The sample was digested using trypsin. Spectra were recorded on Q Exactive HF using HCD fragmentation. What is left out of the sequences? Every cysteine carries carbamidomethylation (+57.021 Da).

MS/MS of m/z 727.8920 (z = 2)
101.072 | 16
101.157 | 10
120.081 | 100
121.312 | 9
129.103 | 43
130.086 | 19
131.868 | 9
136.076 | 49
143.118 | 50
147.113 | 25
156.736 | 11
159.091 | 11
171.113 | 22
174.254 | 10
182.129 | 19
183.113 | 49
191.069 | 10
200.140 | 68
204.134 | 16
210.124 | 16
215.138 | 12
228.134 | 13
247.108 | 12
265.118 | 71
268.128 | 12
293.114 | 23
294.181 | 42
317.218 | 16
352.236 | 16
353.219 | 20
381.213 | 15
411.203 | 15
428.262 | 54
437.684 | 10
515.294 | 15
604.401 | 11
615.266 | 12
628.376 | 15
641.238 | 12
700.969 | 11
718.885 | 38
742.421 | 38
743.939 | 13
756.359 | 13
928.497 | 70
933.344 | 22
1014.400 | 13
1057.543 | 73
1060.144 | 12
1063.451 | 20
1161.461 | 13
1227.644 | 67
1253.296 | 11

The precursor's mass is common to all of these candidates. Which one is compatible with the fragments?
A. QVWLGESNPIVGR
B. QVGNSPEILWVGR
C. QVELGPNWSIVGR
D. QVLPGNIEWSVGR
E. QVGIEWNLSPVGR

E

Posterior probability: 99%
Fragment annotation: y4 (428.262); y5 (515.294); y6 (628.376); y7 (742.421); y8 (928.497); y9 (1057.543); y11 (1227.644); b2 (228.134); b2-H2O (210.124); b3-NH3 (268.128); b4-NH3 (381.213); a1 (101.072); a2 (200.140); precursor-H2O^2+ (718.885); imm(W) (159.091)